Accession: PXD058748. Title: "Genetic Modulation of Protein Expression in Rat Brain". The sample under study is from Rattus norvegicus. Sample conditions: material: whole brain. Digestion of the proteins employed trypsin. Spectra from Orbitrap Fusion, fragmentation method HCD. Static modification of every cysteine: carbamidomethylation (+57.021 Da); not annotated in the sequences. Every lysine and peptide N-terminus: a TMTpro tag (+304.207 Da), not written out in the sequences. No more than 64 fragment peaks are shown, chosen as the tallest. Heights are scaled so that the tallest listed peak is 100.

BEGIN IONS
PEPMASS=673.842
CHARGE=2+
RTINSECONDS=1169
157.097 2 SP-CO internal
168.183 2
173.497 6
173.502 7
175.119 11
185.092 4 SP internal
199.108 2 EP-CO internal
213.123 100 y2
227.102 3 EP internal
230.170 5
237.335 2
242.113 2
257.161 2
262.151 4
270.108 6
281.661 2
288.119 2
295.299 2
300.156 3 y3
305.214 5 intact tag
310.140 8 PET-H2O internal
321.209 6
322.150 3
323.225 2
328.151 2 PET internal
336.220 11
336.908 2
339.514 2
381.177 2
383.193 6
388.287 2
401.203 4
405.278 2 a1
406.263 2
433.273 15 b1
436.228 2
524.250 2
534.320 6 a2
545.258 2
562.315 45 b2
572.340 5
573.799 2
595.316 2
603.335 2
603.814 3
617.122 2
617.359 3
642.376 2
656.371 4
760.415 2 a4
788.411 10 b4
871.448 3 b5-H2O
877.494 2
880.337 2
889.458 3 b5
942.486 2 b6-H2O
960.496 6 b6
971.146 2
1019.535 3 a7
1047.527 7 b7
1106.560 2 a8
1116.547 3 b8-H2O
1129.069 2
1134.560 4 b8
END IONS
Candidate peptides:
1. QEPETASSPP (confident)
Elemental formula: C51[13C]7H92N12[15N]2O22; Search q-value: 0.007; Order not shown by the fragments: P3-E4